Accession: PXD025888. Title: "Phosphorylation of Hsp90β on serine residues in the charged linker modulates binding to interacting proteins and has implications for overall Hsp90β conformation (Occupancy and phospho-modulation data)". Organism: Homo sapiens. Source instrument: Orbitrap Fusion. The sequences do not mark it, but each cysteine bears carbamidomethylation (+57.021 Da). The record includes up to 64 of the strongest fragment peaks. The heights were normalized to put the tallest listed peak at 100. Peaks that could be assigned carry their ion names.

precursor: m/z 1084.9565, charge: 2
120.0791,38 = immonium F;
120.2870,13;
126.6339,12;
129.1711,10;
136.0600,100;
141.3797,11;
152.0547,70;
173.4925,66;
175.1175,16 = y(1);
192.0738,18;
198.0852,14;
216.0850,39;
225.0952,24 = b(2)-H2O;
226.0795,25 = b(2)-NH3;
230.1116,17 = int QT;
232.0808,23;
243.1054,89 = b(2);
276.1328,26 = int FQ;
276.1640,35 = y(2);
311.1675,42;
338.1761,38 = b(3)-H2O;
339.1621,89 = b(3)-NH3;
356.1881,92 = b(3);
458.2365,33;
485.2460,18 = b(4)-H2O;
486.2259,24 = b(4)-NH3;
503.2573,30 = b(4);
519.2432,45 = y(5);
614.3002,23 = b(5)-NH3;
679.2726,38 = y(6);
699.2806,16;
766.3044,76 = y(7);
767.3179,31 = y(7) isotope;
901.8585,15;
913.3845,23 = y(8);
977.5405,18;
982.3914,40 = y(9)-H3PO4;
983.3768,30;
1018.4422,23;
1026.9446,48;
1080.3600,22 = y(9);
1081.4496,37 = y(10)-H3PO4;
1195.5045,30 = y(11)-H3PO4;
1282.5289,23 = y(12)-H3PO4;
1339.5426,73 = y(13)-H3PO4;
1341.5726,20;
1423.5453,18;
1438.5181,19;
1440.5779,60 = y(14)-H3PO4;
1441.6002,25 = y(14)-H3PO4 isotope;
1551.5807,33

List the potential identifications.
QNLFQTGSNVS[+79.9663]FSCGGETR - 0.99

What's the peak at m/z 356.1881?
Ion b(3) is the peak at m/z 356.1881: the first 3 residues (QNL), charge 1+.

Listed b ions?
b2, b3 and b4.